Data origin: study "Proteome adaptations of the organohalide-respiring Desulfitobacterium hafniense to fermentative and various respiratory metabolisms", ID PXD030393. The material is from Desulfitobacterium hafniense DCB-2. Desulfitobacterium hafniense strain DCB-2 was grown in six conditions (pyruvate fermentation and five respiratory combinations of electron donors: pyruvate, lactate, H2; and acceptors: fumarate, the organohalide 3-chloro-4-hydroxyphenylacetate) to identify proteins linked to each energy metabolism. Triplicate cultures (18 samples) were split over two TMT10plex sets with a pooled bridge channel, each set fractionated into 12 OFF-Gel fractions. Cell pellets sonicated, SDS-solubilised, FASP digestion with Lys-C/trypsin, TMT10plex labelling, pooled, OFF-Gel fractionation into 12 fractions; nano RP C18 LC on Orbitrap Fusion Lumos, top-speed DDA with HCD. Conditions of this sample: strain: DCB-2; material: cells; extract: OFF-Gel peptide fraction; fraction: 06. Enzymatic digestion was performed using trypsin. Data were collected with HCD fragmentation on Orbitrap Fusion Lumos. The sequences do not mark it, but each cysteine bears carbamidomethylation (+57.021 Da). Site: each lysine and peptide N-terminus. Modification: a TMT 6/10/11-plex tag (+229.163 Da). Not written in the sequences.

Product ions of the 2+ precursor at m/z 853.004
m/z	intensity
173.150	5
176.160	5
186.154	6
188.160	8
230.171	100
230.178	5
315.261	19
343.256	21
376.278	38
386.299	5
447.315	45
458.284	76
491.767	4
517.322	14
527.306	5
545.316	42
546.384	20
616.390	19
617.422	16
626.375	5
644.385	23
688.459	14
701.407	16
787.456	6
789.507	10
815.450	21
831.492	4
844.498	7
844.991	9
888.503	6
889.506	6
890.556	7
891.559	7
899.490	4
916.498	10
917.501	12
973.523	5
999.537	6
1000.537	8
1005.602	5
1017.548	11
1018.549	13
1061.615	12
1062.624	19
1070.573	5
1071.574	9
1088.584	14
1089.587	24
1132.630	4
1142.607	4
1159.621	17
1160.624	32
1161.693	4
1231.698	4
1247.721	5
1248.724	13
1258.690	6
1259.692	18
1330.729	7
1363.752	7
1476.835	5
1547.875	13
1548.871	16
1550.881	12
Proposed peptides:
- LDSVGNTTAAVAK	99%
PTMs: only the fixed ones; Calculated mass: 1703.9823 Da; Bond coverage: 12 of 12; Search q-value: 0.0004; Observed mass: 1703.993 Da; Order not shown by the fragments: none
Fragment matches: 230.17: cleaved tag, 315.26: a1, 343.26: b1, 376.28: y1, 447.32: y2, 458.28: b2, 517.32: a3, 527.31: b3-18, 545.32: b3, 546.38: y3, 616.39: a4, 617.42: y4, 626.38: b4-18, 644.39: b4, 688.46: y5, 701.41: b5, 787.46: a6, 789.51: y6, 815.45: b6, 844.50: precursor-17^2, 888.50: a7, 889.51: a7 M+1, 890.56: y7, 891.56: y7 M+1, 916.50: b7, 999.54: b8-18, 1000.54: b8-18 M+1, 1017.55: b8, 1018.55: b8 M+1, 1061.62: y9, 1070.57: b9-18, 1088.58: b9, 1159.62: b10, 1247.72: y11, 1258.69: b11